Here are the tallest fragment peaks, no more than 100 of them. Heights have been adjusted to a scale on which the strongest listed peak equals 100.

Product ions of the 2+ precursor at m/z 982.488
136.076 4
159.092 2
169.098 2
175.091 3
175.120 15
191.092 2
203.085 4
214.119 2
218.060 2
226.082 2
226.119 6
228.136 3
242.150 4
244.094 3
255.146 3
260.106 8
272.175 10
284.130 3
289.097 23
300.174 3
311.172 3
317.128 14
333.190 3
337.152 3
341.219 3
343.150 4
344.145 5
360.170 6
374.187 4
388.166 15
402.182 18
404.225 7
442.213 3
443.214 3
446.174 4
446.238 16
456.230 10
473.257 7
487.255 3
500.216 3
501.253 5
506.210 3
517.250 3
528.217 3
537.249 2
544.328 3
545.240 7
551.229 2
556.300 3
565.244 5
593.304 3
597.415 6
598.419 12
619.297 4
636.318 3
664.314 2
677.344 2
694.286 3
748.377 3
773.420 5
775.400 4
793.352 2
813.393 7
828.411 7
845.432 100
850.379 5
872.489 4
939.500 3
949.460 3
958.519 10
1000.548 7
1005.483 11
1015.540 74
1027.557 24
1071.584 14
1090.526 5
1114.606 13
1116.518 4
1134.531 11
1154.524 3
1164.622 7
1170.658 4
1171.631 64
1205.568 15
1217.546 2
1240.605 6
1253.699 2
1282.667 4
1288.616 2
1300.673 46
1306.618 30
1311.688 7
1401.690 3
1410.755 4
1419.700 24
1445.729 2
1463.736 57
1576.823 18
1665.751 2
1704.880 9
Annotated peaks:
175.120	y1
333.190	y3
404.225	y4
677.344	y6
748.377	y7
845.432	y8
958.519	y9
1015.540	y10
1114.606	y11
1171.631	y12
1300.673	y13
1463.736	y14
1576.823	y15
1704.880	y17
260.106	b2
317.128	b3
388.166	b4
501.253	b5
664.314	b6
793.352	b7
850.379	b8
828.411	y8-NH3
1282.667	y13-H2O
1445.729	y14-H2O
360.170	a4
473.257	a5
636.318	a6
169.098	internal PA
214.119	internal GVG
218.060	internal C[+57.0215]G
242.150	internal GAL
289.097	internal C[+57.0215]GA
402.182	internal C[+57.0215]GAL
442.213	internal IPAC[+57.0215]
136.076	Y immonium
Proposed sequence: VC[+57.0215]GALYEGVGIPAC[+57.0215]IASAR - 0.99
Mods: carbamidomethylation on C2 and carbamidomethylation on C14
Chemical formula: C84H138N24O26S2
Bond coverage: 15 of 18
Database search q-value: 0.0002
Protein match: Coproporphyrinogen III oxidase (hemY1, A0ABY3YW87)
Location: 452-470
Organism: Streptomyces rimosus
Order not fixed by the main ion series: V1-C2, C14-I15, S17-A18

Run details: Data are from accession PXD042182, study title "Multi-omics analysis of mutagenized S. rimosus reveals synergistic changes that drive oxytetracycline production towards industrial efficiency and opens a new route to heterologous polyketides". Sampled organism(s): Streptomyces rimosus subsp. rimosus. Peptides were produced with trypsin as the protease. Instrument: Q Exactive HF. Fragment peaks have been charge-reduced to 1+ wherever their charge could be determined.